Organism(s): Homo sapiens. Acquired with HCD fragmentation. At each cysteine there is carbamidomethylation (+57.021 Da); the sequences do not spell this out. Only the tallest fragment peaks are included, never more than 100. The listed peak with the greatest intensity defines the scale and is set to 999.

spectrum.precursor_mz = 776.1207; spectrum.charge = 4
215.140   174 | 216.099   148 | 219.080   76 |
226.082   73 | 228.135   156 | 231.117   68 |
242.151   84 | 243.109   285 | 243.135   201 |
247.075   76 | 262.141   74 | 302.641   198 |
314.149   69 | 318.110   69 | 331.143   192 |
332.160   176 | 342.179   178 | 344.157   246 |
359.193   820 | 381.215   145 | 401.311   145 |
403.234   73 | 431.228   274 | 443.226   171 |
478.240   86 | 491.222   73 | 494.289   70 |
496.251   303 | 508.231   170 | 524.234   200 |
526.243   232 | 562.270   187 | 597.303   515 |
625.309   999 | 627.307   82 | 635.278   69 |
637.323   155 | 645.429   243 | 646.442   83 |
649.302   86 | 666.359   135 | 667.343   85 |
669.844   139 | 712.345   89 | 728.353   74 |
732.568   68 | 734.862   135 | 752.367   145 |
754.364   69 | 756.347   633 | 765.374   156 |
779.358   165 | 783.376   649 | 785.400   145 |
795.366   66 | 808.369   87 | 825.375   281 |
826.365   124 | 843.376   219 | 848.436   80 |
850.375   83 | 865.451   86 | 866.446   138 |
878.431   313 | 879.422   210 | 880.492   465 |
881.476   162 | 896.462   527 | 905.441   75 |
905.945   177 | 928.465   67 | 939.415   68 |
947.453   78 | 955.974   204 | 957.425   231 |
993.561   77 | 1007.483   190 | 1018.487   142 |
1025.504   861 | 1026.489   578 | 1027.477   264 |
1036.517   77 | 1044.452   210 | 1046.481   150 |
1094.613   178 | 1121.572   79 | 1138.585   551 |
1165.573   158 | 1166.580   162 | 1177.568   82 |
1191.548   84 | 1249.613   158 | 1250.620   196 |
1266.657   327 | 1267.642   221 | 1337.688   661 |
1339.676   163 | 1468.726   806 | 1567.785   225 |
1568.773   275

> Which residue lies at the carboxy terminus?
That is lysine (K).

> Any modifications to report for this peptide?
No, none to report.

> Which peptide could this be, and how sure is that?
GHPSFVMSNSFTNQVMAQIELWTHPDK (99%)

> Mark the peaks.
internal IE-CO 215.140
internal TN 216.099
internal MS 219.080
internal QV 228.135
internal VM 231.117
internal QI 242.151
internal NQ 243.109
internal IE 243.135
y2+ 262.141
internal PSF-H2O 314.149
internal MAQ 331.143
internal PSF 332.160
internal NQV 342.179
internal TNQ 344.157
y3+ 359.193
internal PSFV 431.228
internal TNQV 443.226
y4-H2O+ 478.240
internal FTNQ 491.222
y4+ 496.251
b5-H2O+ 508.231
b5+ 526.243
internal PSFVM 562.270
y5+ 597.303
b6+ 625.309
internal PSFVMS 649.302
a7+ 728.353
y12++ 734.862
b7+ 756.347
y6-H2O+ 765.374
y6+ 783.376
b15-H2O++ 808.369
b8-H2O+ 825.375
b8+ 843.376
y14++ 848.436
y7-NH3+ 879.422
y7+ 896.462
y15++ 905.441
b9-H2O+ 939.415
b25+++ 947.453
y16++ 955.974
b9+ 957.425
y8-H2O+ 1007.483
y8+ 1025.504
b10+ 1044.452
y9-NH3+ 1121.572
y9+ 1138.585
b11+ 1191.548
y10-NH3+ 1249.613
y10-NH3+ M+1 1250.620
y10+ 1266.657
y11+ 1337.688
y12+ 1468.726
y13+ 1567.785

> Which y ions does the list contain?
y2, y3, y4, y5, y6, y7, y8, y9, y10, y11, y12, y13, y14, y15 and y16.

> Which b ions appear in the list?
b5, b6, b7, b8, b9, b10, b11 and b25.